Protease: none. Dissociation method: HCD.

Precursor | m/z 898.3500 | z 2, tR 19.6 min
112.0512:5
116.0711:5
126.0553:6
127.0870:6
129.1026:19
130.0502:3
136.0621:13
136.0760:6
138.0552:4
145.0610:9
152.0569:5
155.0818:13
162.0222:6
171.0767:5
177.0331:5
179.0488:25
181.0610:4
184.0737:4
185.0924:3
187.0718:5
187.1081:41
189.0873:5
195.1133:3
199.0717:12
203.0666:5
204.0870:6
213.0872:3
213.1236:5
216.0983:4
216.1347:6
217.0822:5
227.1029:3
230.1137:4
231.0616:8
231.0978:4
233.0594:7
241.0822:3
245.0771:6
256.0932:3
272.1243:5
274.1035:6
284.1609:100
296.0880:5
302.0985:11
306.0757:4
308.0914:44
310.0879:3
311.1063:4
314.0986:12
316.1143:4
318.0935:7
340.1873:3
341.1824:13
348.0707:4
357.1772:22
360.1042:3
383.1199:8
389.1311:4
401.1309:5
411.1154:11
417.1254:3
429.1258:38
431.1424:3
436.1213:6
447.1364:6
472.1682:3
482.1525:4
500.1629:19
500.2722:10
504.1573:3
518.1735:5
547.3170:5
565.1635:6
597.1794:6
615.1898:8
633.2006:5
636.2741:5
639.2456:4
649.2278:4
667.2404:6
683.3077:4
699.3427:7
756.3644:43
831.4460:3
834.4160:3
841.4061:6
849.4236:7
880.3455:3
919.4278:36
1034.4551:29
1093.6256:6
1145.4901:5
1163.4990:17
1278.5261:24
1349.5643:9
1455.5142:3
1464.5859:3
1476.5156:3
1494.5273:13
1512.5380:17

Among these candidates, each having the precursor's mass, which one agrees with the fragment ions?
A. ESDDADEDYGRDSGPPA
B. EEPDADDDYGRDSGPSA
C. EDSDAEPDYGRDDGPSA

Select A (ESDDADEDYGRDSGPPA). The matched b and y ions number 17 for A, 0 for B and 6 for C.

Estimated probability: 99%
Marked peaks: 127.09 internal-GP-28, 136.08 Y immonium, 145.06 internal-SG, 155.08 internal-GP, 187.07 internal-DA, 187.11 y2, 189.09 a2, 195.11 internal-PP, 199.07 b2-18, 203.07 internal-SD, 217.08 b2, 231.06 internal-DD, 245.08 internal-DE, 284.16 y3, 302.10 internal-DDA, 314.10 b3-18, 316.11 internal-ADE, 318.09 internal-SDD, 341.18 y4, 360.10 internal-DED, 389.13 internal-SDDA, 417.13 internal-DDAD, 429.13 b4-18, 431.14 internal-DADE, 447.14 b4, 500.16 b5-18, 518.17 b5, 615.19 b6-18, 633.20 b6, 699.34 y7, 756.36 y8, 919.43 y9, 1034.46 y10, 1145.49 y11-18, 1163.50 y11, 1278.53 y12, 1349.56 y13, 1455.51 b13, 1464.59 y14, 1494.53 b14-18, 1512.54 b14